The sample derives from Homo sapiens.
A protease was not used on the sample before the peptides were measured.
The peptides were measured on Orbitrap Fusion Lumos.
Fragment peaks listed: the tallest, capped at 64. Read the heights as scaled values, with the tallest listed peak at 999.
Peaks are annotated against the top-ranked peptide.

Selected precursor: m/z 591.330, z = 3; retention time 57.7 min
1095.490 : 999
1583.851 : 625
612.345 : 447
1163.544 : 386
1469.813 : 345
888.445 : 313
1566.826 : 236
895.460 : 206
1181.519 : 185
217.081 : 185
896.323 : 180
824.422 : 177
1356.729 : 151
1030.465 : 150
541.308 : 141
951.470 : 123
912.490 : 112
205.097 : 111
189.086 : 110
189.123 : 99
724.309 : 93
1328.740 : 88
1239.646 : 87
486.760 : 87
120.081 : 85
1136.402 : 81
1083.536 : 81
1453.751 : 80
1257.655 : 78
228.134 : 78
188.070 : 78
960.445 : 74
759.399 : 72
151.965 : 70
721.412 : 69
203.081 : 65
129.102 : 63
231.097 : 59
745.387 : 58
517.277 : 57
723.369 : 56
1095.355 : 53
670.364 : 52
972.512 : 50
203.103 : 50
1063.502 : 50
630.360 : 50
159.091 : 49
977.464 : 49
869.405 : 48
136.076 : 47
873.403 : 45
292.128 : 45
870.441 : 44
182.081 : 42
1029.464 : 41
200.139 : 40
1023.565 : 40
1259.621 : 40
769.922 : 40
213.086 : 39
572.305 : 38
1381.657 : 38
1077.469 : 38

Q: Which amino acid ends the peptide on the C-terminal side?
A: That is glycine (G).

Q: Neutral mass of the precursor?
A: Applying (m/z − 1.00728) × 3 yields 1770.968 Da.

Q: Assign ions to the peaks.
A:
120.081,b2-NH3++
189.123,y2
541.308,b5
572.305,y11-NH3++
612.345,b6
824.422,b8
895.460,b9
1023.565,b10
1239.646,b12-H2O
1257.655,b12
1356.729,b13
1469.813,b14
1566.826,b15-NH3
1583.851,b15

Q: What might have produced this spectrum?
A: VRGEVAPDAKSFVLNLG [0.99]

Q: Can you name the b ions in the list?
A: b5, b6, b8, b9, b10, b12, b13, b14 and b15.

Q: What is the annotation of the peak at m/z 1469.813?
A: m/z 1469.813 is labelled b14, which refers to the first 14 residues (VRGEVAPDAKSFVL), charge 1+.

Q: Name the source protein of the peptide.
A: Galectin-1 (LGALS1, P09382), residues 20 to 36.